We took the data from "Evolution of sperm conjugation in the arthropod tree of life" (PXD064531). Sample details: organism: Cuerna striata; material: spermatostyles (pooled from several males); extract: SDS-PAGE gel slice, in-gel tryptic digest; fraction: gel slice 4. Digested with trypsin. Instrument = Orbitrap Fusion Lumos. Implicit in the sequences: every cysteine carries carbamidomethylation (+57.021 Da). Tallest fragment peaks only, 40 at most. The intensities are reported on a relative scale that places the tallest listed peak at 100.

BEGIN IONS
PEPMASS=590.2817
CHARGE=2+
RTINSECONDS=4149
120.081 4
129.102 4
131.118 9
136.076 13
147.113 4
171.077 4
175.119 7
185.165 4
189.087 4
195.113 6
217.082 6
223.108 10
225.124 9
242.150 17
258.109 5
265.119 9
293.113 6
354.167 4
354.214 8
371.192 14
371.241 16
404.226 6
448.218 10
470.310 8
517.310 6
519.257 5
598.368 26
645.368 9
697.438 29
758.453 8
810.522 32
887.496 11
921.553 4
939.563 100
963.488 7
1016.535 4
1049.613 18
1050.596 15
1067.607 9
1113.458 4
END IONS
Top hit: TDDSCIDLLK 60%
Peak labels:
ion	m/z
y8	963.488
b2	217.082
y1-18	129.102
y1	147.113
a2	189.087